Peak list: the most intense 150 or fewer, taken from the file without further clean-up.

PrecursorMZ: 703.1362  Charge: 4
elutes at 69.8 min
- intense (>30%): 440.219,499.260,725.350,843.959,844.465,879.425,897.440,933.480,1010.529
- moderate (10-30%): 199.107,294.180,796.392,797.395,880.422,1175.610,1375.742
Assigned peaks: 933.480 -> y8, 1175.610 -> y10, 843.959 -> y15++, 499.260 -> b4, 725.350 -> b6, 796.392 -> b7, 897.440 -> b8, 1010.529 -> b9, 879.425 -> b8-H2O, 440.219 -> b8-H2O++, 199.107 -> internal PT, 797.395 -> b7 M+1, 844.465 -> y15++ M+1, 880.422 -> b8-H2O M+1
Ranking: {"RINDPEATLLPTLSLLESLDDEKVK": 0.90}
Monoisotopic mass: 2808.5121 Da
Precursor mass error: +1.3 ppm
Explained intensity: 94%
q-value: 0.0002
Source protein: Protein SSD1 (SSD1, P24276)
Protein's organism: Saccharomyces cerevisiae
Residues the ladder does not order: R1-D4, P5-E6, P11-L15, L16-E17, S18-K25

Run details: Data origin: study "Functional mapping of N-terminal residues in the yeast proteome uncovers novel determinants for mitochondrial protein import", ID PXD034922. Sample from Saccharomyces cerevisiae. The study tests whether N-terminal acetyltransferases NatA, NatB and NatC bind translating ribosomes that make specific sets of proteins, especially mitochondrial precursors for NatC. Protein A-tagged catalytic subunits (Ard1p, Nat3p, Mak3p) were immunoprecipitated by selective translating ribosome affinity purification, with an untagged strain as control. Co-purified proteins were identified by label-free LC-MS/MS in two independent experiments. Sample conditions: strain: BY4741; material: cells; genotype: ARD1-protein A tagged; treatment: bait Ard1p (NatA); extract: IgG affinity purification of translating ribosomes (sel-TRAP). Digestion enzyme: trypsin. Fragmentation by HCD; spectra measured on Q Exactive.